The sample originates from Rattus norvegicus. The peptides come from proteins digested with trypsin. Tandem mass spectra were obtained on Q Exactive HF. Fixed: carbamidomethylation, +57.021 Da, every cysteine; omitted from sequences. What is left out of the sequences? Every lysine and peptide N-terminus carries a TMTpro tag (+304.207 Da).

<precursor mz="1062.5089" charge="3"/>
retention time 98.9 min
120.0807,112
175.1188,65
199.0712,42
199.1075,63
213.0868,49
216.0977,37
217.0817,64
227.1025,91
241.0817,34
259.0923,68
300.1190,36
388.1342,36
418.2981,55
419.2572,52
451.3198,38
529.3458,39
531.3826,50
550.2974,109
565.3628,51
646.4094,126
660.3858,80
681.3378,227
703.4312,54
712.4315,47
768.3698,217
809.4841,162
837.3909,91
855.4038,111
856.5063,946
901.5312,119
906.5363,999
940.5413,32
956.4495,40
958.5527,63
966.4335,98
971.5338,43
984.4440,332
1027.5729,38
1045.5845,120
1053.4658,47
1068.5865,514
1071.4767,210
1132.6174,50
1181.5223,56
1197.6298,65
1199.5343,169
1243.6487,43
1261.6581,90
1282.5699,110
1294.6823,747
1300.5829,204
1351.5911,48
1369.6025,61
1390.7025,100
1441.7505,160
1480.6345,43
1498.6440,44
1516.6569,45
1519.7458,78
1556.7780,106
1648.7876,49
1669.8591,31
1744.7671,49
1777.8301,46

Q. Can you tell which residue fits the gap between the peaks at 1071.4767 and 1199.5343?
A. Taking the difference yields 128.0576, in agreement with glutamine (Q), residue mass 128.0586.

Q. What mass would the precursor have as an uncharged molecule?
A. That works out to 3184.505 Da: (m/z − 1.00728) × 3.

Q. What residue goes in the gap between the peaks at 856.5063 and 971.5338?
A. The gap equals 115.0275 and corresponds to aspartate (D), which has a residue mass of 115.0269.

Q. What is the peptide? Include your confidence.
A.
* NMMSSESQTSELDFPEPDPVMQLLR, 0.99

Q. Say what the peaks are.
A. 175.1188 y1 | 529.3458 y4 | 660.3858 y5 | 856.5063 y7 | 971.5338 y8 | 1068.5865 y9 | 1197.6298 y10 | 1294.6823 y11 | 1441.7505 y12 | 1556.7780 y13 | 1669.8591 y14 | 419.2572 b1 | 550.2974 b2 | 681.3378 b3 | 768.3698 b4 | 855.4038 b5 | 984.4440 b6 | 1071.4767 b7 | 1199.5343 b8 | 1300.5829 b9 | 1516.6569 b11 | 1744.7671 b13 | 837.3909 b5-H2O | 966.4335 b6-H2O | 1053.4658 b7-H2O | 1181.5223 b8-H2O | 1282.5699 b9-H2O | 1369.6025 b10-H2O | 1498.6440 b11-H2O | 956.4495 a6 | 199.0712 int. SE-H2O | 199.1075 int. PE-CO | 213.0868 int. PD | 216.0977 int. SQ | 217.0817 int. SE | 227.1025 int. PE | 120.0807 imm F